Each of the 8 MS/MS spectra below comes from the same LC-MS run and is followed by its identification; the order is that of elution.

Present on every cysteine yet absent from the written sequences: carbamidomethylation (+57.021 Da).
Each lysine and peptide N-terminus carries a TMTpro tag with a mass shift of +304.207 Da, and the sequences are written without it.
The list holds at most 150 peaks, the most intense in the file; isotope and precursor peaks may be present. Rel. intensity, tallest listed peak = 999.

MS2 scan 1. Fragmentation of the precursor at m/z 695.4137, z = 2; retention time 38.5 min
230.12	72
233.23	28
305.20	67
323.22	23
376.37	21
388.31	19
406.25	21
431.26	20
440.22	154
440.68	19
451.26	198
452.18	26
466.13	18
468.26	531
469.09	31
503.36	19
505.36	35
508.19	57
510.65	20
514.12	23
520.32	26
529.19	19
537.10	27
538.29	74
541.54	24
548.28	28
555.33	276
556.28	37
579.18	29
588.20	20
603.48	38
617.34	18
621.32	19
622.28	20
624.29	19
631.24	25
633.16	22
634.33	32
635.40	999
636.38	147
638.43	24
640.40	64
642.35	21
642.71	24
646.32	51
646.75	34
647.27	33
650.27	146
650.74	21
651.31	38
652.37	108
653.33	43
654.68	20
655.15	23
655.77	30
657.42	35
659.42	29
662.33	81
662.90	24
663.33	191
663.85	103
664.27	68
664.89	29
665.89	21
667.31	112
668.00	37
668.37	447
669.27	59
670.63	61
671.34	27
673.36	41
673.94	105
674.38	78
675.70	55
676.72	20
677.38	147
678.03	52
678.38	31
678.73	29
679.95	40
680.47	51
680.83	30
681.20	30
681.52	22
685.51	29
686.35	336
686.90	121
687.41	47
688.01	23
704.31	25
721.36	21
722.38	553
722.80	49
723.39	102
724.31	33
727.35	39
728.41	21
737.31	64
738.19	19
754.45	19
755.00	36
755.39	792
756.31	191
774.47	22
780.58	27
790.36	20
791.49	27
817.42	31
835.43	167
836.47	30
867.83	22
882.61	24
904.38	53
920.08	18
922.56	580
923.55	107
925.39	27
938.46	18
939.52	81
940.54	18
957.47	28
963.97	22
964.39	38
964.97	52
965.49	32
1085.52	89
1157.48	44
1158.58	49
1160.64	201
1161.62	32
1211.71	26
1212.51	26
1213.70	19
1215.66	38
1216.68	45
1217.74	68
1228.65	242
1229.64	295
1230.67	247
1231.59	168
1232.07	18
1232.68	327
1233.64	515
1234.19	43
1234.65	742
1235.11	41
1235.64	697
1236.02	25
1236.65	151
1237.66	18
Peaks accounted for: 451.26 = y1, 538.29 = y2, 635.40 = y3, 722.38 = y4, 835.43 = y5, 922.56 = y6, 468.26 = b1, 555.33 = b2, 668.37 = b3, 755.39 = b4, 939.52 = b6, 520.32 = y2-H2O, 650.27 = b3-H2O, 440.22 = a1, 640.40 = a3, 686.35 = prec-H2O 2+, 452.18 = y1 isotope, 469.09 = b1 isotope, 556.28 = b2 isotope, 636.38 = y3 isotope, 669.27 = b3 isotope, 756.31 = b4 isotope, 836.47 = y5 isotope, 923.55 = y6 isotope, 940.54 = b6 isotope
Best candidate: YSLSPSK [near certain]
Mods: only the fixed ones

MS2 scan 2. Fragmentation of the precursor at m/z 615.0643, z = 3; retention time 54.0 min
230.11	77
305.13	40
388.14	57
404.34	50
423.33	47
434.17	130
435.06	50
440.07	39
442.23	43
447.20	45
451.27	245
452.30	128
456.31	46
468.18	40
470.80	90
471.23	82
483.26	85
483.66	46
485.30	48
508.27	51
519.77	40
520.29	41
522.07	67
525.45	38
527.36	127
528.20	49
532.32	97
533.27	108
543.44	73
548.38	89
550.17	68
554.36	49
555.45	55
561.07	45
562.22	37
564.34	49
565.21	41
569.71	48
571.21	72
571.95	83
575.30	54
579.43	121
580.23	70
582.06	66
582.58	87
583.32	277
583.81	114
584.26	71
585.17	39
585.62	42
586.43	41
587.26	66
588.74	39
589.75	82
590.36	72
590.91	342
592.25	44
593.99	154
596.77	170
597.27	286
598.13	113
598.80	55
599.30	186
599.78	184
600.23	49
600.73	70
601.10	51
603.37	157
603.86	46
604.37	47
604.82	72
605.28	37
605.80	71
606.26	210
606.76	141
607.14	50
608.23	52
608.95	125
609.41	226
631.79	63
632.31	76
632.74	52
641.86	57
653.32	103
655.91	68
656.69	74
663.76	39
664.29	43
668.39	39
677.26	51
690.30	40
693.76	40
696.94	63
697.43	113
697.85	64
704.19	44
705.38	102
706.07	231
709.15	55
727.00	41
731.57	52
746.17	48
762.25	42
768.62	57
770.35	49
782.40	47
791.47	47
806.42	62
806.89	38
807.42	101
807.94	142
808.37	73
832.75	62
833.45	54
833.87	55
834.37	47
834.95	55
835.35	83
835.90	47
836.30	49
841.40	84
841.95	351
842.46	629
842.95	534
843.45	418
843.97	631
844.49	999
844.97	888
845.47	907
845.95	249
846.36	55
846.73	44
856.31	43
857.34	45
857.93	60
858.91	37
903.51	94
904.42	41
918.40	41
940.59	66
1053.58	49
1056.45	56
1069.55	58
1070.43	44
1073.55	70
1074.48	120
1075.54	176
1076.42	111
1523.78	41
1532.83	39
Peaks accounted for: 451.27 = y1, 940.59 = y3, 527.36 = y4 2+, 583.81 = y5 2+, 705.38 = y8 2+, 434.17 = b1, 533.27 = b2, 590.36 = b3, 677.26 = b4, 903.51 = b6, 470.80 = y3 2+ or y8 3+, 609.41 = prec-H2O 3+, 435.06 = b1 isotope, 904.42 = b6 isotope
Best candidate: EVGSIIGKK [very likely]
Mods: only the fixed ones

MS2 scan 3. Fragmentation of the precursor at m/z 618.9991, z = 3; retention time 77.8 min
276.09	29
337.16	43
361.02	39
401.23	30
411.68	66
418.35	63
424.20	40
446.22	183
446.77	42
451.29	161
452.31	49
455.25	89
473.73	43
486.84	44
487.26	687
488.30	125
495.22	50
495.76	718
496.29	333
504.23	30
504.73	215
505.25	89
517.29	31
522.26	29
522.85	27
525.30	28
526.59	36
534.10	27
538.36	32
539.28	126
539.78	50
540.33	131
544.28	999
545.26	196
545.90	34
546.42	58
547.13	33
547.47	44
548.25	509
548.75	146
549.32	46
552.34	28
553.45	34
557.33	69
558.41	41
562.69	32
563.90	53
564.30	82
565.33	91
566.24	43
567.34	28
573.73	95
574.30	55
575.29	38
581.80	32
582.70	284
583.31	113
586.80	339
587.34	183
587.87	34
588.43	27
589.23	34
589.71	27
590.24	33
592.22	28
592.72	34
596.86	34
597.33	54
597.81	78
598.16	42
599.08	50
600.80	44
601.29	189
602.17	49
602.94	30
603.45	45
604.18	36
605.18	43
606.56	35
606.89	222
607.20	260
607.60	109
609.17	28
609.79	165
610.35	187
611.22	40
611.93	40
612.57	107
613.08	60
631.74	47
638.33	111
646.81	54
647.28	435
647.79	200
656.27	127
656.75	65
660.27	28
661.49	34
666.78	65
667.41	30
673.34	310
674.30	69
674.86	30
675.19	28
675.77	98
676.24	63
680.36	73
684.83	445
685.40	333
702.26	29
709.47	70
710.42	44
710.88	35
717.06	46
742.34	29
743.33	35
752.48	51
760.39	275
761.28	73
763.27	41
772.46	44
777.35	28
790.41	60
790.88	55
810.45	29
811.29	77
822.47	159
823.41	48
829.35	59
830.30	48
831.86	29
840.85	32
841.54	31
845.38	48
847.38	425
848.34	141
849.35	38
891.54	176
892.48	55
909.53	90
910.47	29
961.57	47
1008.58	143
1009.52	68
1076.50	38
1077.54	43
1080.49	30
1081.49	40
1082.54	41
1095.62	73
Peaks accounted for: 487.26 = y4, 544.28 = y5, 673.34 = y6, 760.39 = y7, 847.38 = y8, 573.73 = y11 2+, 418.35 = b1, 565.33 = b2, 709.47 = b4, 822.47 = b5, 909.53 = b6, 1008.58 = b7, 504.73 = b7 2+, 1095.62 = b8, 548.25 = b8 2+, 684.83 = b11 2+, 891.54 = b6-H2O, 495.76 = b7-H2O 2+, 539.28 = b8-H2O 2+, 647.28 = b10-H2O 2+, 656.27 = y6-NH3 or b10 2+, 488.30 = y4 isotope, 545.26 = y5 isotope, 566.24 = b2 isotope, 674.30 = y6 isotope, 761.28 = y7 isotope, 823.41 = b5 isotope, 848.34 = y8 isotope, 892.48 = b6-H2O isotope, 910.47 = b6 isotope, 1009.52 = b7 isotope
Best candidate: LFSGLSVSSEGPSQR [near certain]
Mods: only the fixed ones
Organism: Homo sapiens

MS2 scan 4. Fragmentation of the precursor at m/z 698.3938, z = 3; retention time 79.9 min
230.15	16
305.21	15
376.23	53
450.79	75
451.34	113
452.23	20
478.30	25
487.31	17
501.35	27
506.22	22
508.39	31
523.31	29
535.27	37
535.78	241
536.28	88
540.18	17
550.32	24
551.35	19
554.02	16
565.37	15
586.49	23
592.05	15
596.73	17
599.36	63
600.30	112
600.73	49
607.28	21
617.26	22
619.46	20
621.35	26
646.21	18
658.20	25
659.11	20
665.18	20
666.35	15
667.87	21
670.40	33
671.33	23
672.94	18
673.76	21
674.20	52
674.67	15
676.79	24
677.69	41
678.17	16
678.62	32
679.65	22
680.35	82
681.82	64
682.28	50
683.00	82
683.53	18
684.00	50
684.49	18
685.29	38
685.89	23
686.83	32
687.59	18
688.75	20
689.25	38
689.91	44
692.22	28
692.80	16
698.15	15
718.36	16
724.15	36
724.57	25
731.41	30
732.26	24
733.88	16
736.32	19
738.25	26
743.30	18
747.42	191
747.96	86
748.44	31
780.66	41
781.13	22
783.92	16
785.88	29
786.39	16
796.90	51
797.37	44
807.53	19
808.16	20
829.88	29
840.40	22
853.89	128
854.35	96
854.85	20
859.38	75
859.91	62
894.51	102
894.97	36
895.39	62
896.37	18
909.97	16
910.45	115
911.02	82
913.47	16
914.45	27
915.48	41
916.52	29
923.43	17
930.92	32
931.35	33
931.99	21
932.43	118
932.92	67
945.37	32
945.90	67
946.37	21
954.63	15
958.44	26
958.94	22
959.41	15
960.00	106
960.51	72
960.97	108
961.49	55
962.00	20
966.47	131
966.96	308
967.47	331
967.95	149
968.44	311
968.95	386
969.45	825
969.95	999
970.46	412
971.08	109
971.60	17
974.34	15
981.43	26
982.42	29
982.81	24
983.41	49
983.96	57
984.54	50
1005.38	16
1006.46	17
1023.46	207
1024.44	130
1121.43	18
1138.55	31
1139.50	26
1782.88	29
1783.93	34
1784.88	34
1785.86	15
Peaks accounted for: 501.35 = y4, 600.30 = y5, 731.41 = y6, 894.51 = y7, 1023.46 = y8, 1138.55 = y9, 785.88 = y10 2+, 859.38 = y11 2+, 376.23 = b1, 523.31 = b2, 535.78 = b4 2+, 681.82 = b6 2+, 747.42 = b7 2+, 796.90 = b8 2+, 853.89 = b9 2+, 910.45 = b10 2+, 960.00 = b11 2+, 1024.44 = y8 isotope, 1139.50 = y9 isotope
Best candidate: AFKDEYMVNLVR [very likely]
Mods: only the fixed ones
Organism: Homo sapiens

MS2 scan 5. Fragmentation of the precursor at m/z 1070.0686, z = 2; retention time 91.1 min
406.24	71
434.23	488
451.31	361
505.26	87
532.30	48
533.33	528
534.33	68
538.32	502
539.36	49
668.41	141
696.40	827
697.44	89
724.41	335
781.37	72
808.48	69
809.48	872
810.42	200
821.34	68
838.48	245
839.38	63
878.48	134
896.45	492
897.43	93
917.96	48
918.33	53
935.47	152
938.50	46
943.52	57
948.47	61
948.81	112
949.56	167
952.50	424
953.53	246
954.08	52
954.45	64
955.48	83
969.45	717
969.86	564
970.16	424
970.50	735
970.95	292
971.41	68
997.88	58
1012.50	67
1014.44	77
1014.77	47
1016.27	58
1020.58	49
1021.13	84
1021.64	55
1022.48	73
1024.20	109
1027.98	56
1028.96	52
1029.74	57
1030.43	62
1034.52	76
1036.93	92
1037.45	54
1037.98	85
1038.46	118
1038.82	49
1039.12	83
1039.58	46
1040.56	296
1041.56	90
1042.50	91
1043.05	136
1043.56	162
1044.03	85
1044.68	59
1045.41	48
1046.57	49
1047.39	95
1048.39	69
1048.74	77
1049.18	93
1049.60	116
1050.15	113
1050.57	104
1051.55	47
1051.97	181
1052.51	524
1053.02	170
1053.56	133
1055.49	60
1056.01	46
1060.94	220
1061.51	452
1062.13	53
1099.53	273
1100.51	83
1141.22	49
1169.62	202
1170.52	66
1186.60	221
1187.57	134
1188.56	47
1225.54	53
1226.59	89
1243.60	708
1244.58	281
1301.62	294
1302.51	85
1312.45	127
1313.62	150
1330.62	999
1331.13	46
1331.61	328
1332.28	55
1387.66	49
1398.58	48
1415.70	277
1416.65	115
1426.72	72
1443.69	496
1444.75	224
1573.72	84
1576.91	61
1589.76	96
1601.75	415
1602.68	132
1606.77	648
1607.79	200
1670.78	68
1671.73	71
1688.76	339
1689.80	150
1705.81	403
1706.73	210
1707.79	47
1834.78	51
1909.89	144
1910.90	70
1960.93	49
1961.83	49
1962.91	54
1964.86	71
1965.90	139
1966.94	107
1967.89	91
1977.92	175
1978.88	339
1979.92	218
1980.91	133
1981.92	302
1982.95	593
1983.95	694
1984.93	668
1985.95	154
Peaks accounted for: 451.31 = y1, 538.32 = y2, 724.41 = y3, 838.48 = y4, 952.50 = y5, 1099.53 = y6, 1186.60 = y7, 1243.60 = y8, 1330.62 = y9, 1443.69 = y10, 1606.77 = y11, 1705.81 = y12, 434.23 = b1, 533.33 = b2, 696.40 = b3, 809.48 = b4, 896.45 = b5, 1040.56 = b7, 1301.62 = b9, 1415.70 = b10, 1601.75 = b11, 1688.76 = b12, 821.34 = y4-NH3, 1225.54 = y8-H2O, 1226.59 = y8-NH3, 1313.62 = y9-NH3, 1426.72 = y10-NH3, 1589.76 = y11-NH3, 878.48 = b5-H2O, 1022.48 = b7-H2O, 1169.62 = b8-H2O, 1398.58 = b10-NH3, 1670.78 = b12-H2O, 406.24 = a1, 505.26 = a2, 668.41 = a3, 781.37 = a4, 1012.50 = a7, 1387.66 = a10, 1573.72 = a11, 935.47 = b6-H2O or y5-NH3, 1061.51 = prec-H2O 2+, 534.33 = b2 isotope, 539.36 = y2 isotope, 697.44 = b3 isotope, 810.42 = b4 isotope, 839.38 = y4 isotope, 897.43 = b5 isotope, 1041.56 = b7 isotope, 1100.51 = y6 isotope, 1170.52 = b8-H2O isotope, 1244.58 = y8 isotope, 1302.51 = b9 isotope, 1416.65 = b10 isotope, 1444.75 = y10 isotope, 1602.68 = b11 isotope, 1607.79 = y11 isotope, 1689.80 = b12 isotope, 1706.73 = y12 isotope
Best candidate: EVYLSGSFNNWSK [near certain]
Mods: only the fixed ones
Organism: Homo sapiens

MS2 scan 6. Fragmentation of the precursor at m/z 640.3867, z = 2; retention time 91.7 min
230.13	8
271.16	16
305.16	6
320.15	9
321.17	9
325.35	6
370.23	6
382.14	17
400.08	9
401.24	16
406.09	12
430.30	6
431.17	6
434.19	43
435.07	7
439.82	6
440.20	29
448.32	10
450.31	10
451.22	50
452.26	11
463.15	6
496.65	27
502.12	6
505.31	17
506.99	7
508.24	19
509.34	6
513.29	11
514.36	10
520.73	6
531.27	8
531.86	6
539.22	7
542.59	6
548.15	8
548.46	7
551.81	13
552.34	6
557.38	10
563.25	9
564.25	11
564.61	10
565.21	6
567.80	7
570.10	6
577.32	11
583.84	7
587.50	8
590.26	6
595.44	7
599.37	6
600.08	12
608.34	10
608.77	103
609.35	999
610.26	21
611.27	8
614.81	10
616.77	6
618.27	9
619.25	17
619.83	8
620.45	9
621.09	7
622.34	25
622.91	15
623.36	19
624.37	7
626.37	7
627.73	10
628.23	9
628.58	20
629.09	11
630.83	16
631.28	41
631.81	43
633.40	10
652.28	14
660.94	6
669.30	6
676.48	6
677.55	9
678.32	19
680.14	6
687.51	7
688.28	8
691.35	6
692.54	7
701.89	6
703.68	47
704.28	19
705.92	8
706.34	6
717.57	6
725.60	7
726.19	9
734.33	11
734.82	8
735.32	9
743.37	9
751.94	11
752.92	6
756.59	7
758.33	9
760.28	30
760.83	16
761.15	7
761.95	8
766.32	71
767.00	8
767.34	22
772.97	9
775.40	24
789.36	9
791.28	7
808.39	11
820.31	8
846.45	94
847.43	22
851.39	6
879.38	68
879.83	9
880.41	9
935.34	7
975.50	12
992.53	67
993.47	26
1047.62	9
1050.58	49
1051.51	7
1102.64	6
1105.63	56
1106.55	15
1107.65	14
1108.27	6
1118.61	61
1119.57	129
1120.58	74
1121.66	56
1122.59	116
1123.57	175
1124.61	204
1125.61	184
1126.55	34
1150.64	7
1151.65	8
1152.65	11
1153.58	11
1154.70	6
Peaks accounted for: 775.40 = y6, 846.45 = y7, 434.19 = b1, 766.32 = b4, 879.38 = b5, 992.53 = b6, 1105.63 = b7, 631.28 = prec-H2O 2+, 435.07 = b1 isotope, 847.43 = y7 isotope, 993.47 = b6 isotope, 1106.55 = b7 isotope
Best candidate: EAFNLLLR [very likely]
Mods: only the fixed ones
Organism: Homo sapiens

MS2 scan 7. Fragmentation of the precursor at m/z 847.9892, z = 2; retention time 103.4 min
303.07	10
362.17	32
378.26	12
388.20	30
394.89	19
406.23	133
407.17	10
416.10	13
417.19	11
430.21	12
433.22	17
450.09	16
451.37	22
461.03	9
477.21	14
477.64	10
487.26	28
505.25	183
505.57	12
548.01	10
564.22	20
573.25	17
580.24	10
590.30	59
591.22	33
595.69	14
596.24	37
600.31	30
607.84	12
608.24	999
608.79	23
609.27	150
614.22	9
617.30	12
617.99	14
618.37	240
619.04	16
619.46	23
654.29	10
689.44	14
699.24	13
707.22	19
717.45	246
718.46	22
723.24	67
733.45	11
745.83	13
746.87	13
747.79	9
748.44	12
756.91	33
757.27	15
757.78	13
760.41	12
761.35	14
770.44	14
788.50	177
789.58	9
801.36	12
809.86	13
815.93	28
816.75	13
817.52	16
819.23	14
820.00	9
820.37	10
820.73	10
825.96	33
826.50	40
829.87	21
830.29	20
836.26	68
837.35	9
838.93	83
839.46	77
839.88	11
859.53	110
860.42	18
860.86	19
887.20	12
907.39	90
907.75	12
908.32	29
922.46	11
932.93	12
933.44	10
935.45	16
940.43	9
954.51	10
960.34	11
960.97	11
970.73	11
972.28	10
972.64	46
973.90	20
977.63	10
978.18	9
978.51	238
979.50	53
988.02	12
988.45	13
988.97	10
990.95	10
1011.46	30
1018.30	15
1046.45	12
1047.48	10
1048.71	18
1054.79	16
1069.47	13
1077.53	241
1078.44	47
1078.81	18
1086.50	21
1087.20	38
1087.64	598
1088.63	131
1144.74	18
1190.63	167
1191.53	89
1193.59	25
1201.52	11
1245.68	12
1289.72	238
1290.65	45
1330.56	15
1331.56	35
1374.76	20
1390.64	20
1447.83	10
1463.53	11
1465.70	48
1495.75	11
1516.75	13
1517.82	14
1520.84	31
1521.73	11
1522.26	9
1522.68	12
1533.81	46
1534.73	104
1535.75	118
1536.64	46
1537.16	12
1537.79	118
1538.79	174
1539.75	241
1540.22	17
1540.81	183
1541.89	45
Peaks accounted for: 608.24 = y5, 723.24 = y6, 362.17 = y6 2+, 836.26 = y7, 907.39 = y8, 978.51 = y9, 1077.53 = y10, 1190.63 = y11, 1289.72 = y12, 406.23 = b1, 505.25 = b2, 618.37 = b3, 717.45 = b4, 788.50 = b5, 859.53 = b6, 972.64 = b7, 1087.64 = b8, 1520.84 = b12, 487.26 = b2-H2O, 600.31 = b3-H2O, 1374.76 = b11-H2O, 838.93 = prec-H2O 2+, 407.17 = b1 isotope, 718.46 = b4 isotope, 789.58 = b5 isotope, 837.35 = y7 isotope, 860.42 = b6 isotope, 979.50 = y9 isotope, 1078.44 = y10 isotope, 1088.63 = b8 isotope, 1191.53 = y11 isotope, 1290.65 = y12 isotope, 1521.73 = b12 isotope
Best candidate: TVIVAALDGTFQR [near certain]
Mods: only the fixed ones
Organism: Homo sapiens

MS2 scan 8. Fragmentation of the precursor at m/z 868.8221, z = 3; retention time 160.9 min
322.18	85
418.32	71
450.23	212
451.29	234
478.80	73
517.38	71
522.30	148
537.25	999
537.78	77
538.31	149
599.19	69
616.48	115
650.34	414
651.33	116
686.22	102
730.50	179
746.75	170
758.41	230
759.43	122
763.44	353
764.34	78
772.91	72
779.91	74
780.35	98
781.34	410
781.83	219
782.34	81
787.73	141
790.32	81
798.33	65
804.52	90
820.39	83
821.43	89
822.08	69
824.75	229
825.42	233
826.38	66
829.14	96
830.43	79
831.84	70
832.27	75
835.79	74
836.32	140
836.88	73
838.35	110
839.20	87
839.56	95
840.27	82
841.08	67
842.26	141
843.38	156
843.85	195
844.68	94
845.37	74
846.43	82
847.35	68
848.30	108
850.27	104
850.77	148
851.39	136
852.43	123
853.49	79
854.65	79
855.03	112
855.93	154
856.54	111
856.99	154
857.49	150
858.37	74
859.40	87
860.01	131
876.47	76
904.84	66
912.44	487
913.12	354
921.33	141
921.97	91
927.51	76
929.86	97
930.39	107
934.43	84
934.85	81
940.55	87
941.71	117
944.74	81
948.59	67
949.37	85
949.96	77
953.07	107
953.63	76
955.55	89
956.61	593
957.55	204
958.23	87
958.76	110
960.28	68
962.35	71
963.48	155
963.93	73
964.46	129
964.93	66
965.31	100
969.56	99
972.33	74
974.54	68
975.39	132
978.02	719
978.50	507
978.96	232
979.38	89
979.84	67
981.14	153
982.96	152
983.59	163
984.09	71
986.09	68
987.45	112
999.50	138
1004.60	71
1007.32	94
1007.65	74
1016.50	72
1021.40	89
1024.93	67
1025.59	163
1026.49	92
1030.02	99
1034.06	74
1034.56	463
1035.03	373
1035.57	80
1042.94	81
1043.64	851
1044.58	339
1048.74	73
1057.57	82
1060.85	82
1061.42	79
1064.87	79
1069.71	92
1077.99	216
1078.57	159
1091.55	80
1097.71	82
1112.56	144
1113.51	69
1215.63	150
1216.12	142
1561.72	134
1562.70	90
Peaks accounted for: 322.18 = y2, 450.23 = y3, 537.25 = y4, 650.34 = y5, 763.44 = y6, 876.47 = y7, 963.48 = y8, 1091.55 = y9, 1561.72 = y13, 781.34 = y13 2+, 418.32 = b1, 517.38 = b2, 616.48 = b3, 730.50 = b5, 956.61 = b7, 1043.64 = b8, 821.43 = b13 2+, 978.02 = b16 2+, 1034.56 = b17 2+, 1215.63 = b20 2+, 912.44 = b15-H2O 2+, 1025.59 = b17-H2O 2+ or b8-H2O, 651.33 = y5 isotope, 764.34 = y6 isotope, 957.55 = b7 isotope, 1562.70 = y13 isotope
Best candidate: LVVGGLLSPEEDQSLLLSQFR [near certain]
Mods: only the fixed ones
Organism: Homo sapiens

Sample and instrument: The sample derives from Homo sapiens. Recorded for this sample: strain: Ramos; material: cells; extract: streptavidin enrichment of probe-labelled proteins (protein-directed ABPP); method: TMT multiplex, MS3, Orbitrap; multiplexed conditions: DMSO or competitors FWG-1A, FWG-1B, FWG-2A, FWG-2B (50 µM, 3 h) followed by alkyne probes FWG-3A, FWG-3B, FWG-4A, FWG-4B (10 µM, 1 h); fraction: 09. Proteolytic enzyme: trypsin. The fragments were produced by CID. MS2 resolution: low (0.5 m/z tolerance).